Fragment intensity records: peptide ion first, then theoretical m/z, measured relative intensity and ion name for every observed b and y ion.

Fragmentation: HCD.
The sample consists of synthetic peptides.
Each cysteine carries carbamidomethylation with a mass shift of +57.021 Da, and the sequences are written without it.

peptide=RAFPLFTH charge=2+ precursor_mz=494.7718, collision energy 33
• 156.077 100% <y1>
• 585.351 34% <b5>
• 732.419 30% <b6>
• 257.124 27% <y2>
• 833.467 24% <b7>
• 375.214 12% <b3>
• 404.193 5% <y3>
• 614.330 4% <y5>
• 417.237 2% <b7(2+)>
• 472.267 2% <b4>
• 236.637 1% <b4(2+)>

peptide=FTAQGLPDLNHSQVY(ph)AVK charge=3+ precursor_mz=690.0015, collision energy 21
• 810.893 100% <y14(2+)>
• 910.441 89% <y16(2+)>
• 725.840 86% <y12(2+)>
• 249.123 28% <b2>
• 782.382 14% <y13(2+)>
• 448.219 13% <b4>
• 874.922 12% <y15(2+)>
• 618.325 10% <b6>
• 960.964 10% <y17(2+)>
• 619.800 7% <y10(2+)>
• 961.446 5% <b17(2+)>
• 641.315 4% <b12(2+)>
• 320.160 3% <b3>
• 147.113 2% <y1>
• 505.241 2% <b5>
• 563.258 2% <y9(2+)>
• 874.407 2% <y7>
• 506.237 1% <y8(2+)>
• 677.314 1% <y11(2+)>
• 911.912 1% <b16(2+)>

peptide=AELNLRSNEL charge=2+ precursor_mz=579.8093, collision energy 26
• 958.532 100% <y8>
• 201.087 90% <b2>
• 845.448 86% <y7>
• 618.321 35% <y5>
• 731.405 30% <y6>
• 1027.517 27% <b9>
• 898.474 24% <b8>
• 479.769 23% <y8(2+)>
• 132.102 18% <y1>
• 314.171 16% <b3>
• 697.399 14% <b6>
• 428.214 10% <b4>
• 784.431 7% <b7>
• 449.741 6% <b8(2+)>
• 541.298 6% <b5>
• 261.145 5% <y2>
• 462.219 4% <y4>
• 544.291 4% <y9(2+)>
• 375.187 3% <y3>
• 1087.574 3% <y9>

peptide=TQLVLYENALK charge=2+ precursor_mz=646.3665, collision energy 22
• 230.114 100% <b2>
• 343.198 58% <b3>
• 1062.619 42% <y9>
• 850.467 41% <y7>
• 442.266 30% <b4>
• 949.535 30% <y8>
• 737.383 26% <y6>
• 555.350 10% <b5>
• 574.320 9% <y5>
• 147.113 4% <y1>
• 445.277 4% <y4>
• 260.197 2% <y2>
• 331.234 2% <y3>
• 531.813 2% <y9(2+)>
• 595.843 2% <y10(2+)>
• 718.413 2% <b6>
• 1032.536 2% <b9>

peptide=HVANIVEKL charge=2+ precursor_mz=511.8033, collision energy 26
• 763.410 100% <b7>
• 237.135 91% <b2>
• 786.472 82% <y7>
• 634.367 73% <b6>
• 535.299 64% <b5>
• 260.197 59% <y2>
• 389.239 27% <y3>
• 885.540 27% <y8>
• 422.215 14% <b4>
• 308.172 9% <b3>
• 317.687 9% <b6(2+)>
• 446.256 9% <b8(2+)>
• 488.308 9% <y4>
• 132.102 5% <y1>
• 715.435 5% <y6>
• 891.505 5% <b8>

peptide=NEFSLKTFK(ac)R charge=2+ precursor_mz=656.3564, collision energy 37
• 593.341 100% <y4>
• 921.552 96% <y7>
• 721.436 90% <y5>
• 244.093 84% <b2>
• 1068.620 57% <y8>
• 834.520 47% <y6>
• 534.814 33% <y8(2+)>
• 391.161 30% <b3>
• 492.293 28% <y3>
• 175.119 27% <y1>
• 461.279 17% <y7(2+)>
• 361.221 11% <y5(2+)>
• 345.224 9% <y2>
• 478.193 9% <b4>
• 599.335 8% <y9(2+)>
• 417.763 5% <y6(2+)>
• 1197.663 3% <y9>

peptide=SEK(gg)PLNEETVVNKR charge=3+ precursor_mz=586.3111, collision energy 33
• 649.857 100% <y11(2+)>
• 716.441 58% <y6>
• 459.220 48% <b3>
• 516.325 46% <y4>
• 615.394 31% <y5>
• 770.926 28% <y12(2+)>
• 845.484 28% <y7>
• 1088.569 28% <y9>
• 417.257 18% <y3>
• 974.527 17% <y8>
• 217.082 14% <b2>
• 544.788 14% <y9(2+)>
• 601.330 12% <y10(2+)>
• 175.119 11% <y1>
• 358.724 8% <y6(2+)>
• 308.200 6% <y5(2+)>
• 669.357 6% <b5>
• 783.400 6% <b6>
• 1201.654 6% <y10>
• 912.442 5% <b7>
• 1298.706 5% <y11>
• 258.666 4% <y4(2+)>
• 303.214 4% <y2>
• 487.767 4% <y8(2+)>
• 423.246 2% <y7(2+)>
• 456.725 2% <b7(2+)>
• 1041.485 2% <b8>
• 1142.532 2% <b9>
• 392.203 1% <b6(2+)>
• 556.273 1% <b4>

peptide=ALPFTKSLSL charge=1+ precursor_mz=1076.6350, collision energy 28
• 892.514 100% <y8>
• 858.508 51% <b8>
• 745.424 45% <b7>
• 945.540 30% <b9>
• 547.345 28% <y5>
• 648.393 23% <y6>
• 530.297 20% <b5>
• 658.392 13% <b6>
• 282.181 7% <b3>
• 429.250 6% <b4>
• 1005.598 3% <y9>
• 185.128 2% <b2>
• 795.461 2% <y7>
• 219.134 1% <y2>

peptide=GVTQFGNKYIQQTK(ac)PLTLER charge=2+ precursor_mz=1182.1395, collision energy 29
• 728.430 100% <y6>
• 1255.700 33% <y10>
• 1368.785 31% <y11>
• 175.119 25% <y1>
• 999.583 24% <y8>
• 1531.848 24% <y12>
• 898.536 22% <y7>
• 1127.642 22% <y9>
• 995.495 20% <b9>
• 518.293 18% <y4>
• 1108.579 15% <b10>
• 417.246 14% <y3>
• 304.162 12% <y2>
• 533.272 8% <b5>
• 157.097 7% <b2>
• 832.431 7% <b8>
• 258.145 6% <b3>
• 386.203 6% <b4>
• 704.336 5% <b7>
• 1236.637 5% <b11>
• 916.007 4% <y15(2+)>
• 1659.943 4% <y13>
• 1831.007 4% <y15>
• 590.293 2% <b6>
• 631.377 2% <y5>
• 830.475 2% <y13(2+)>
• 1053.571 2% <y17(2+)>
• 1635.849 2% <b14>

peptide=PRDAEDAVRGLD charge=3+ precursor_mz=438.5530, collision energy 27
• 559.320 100% <y5>
• 342.651 98% <b6(2+)>
• 590.807 78% <b11(2+)>
• 134.045 63% <y1>
• 285.138 61% <b5(2+)>
• 460.251 60% <y4>
• 534.265 51% <b10(2+)>
• 684.295 50% <b6>
• 630.357 49% <y6>
• 745.384 41% <y7>
• 569.268 40% <b5>
• 440.225 36% <b4>
• 755.332 20% <b7>
• 220.616 18% <b4(2+)>
• 505.754 18% <b9(2+)>
• 378.170 16% <b7(2+)>
• 369.188 13% <b3>
• 185.098 10% <b3(2+)>
• 315.682 9% <y6(2+)>
• 254.161 7% <b2>
• 280.164 5% <y5(2+)>
• 608.799 4% <y11(2+)>
• 247.129 3% <y2>
• 373.196 3% <y7(2+)>
• 304.150 2% <y3>
• 874.427 2% <y8>

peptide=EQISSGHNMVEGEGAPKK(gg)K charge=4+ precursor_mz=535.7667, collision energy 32
• 590.625 100% <y16(3+)>
• 614.398 63% <y4>
• 307.703 36% <y4(2+)>
• 628.320 35% <y17(3+)>
• 561.614 27% <y15(3+)>
• 529.285 23% <y9(2+)>
• 742.457 23% <y6>
• 701.361 21% <y12(2+)>
• 464.764 19% <y8(2+)>
• 258.108 18% <b2>
• 371.732 17% <y6(2+)>
• 532.603 16% <y14(3+)>
• 885.434 16% <y16(2+)>
• 513.596 15% <y13(3+)>
• 928.521 14% <y8>
• 147.113 13% <y1>
• 578.820 13% <y10(2+)>
• 389.251 12% <y2>
• 644.340 11% <y11(2+)>
• 343.221 8% <y5(2+)>
• 798.402 8% <y14(2+)>
• 517.346 6% <y3>
• 685.436 6% <y5>
• 841.918 6% <y15(2+)>
• 1057.564 6% <y9>
• 436.253 5% <y7(2+)>
• 769.891 4% <y13(2+)>
• 871.500 4% <y7>

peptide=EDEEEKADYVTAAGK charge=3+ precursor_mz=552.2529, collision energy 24
• 447.256 100% <y5>
• 546.325 29% <y6>
• 705.841 19% <y13(2+)>
• 346.208 18% <y4>
• 576.798 14% <y11(2+)>
• 641.320 13% <y12(2+)>
• 224.132 12% <y5(2+)>
• 275.171 12% <y3>
• 512.277 11% <y10(2+)>
• 709.388 9% <y7>
• 273.666 8% <y6(2+)>
• 763.354 8% <y14(2+)>
• 204.134 7% <y2>
• 245.077 6% <b2>
• 355.198 5% <y7(2+)>
• 824.415 4% <y8>
• 147.113 2% <y1>
• 895.452 2% <y9>
• 946.364 2% <b8>
• 1109.427 2% <b9>
• 374.119 1% <b3>
• 412.711 1% <y8(2+)>